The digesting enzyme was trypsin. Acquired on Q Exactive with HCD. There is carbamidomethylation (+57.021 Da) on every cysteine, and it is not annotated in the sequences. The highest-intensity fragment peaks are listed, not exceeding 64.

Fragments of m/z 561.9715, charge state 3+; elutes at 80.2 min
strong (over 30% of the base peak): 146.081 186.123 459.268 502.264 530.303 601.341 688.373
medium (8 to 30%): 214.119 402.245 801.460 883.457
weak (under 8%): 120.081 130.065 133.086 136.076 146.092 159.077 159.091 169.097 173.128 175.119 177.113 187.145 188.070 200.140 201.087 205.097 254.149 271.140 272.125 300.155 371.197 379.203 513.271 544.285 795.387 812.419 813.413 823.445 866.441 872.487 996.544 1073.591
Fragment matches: y(1) +R at 175.119 | y(4) +GVA at 402.245 | y(5) +G at 459.268 | y(6) +A at 530.303 | y(7) +A at 601.341 | y(8) +S at 688.373 | y(9) +I at 801.460 | y(10) +A at 872.487 | b(2) +NV at 214.119 | b(3) +G at 271.140 | b(5) +EI at 513.271 | b(8) +VAE at 812.419 | b(9) +A at 883.457 | b(10) +I at 996.544 | b(8)-NH3 at 795.387 | a(2) at 186.123 | int. SA at 159.077 | int. AE at 201.087 | int. AEA at 272.125 | int. GEI at 300.155
Call: NVGEIVAEAISAAGGVAR (prob. 0.99)
PTMs: none; Elemental formula: C71H122N22O25; Calculated monoisotopic mass: 1682.8951 Da; Explained intensity: 67%; Bonds covered: 11 of 17; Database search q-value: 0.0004; Measured neutral mass: 1682.893 Da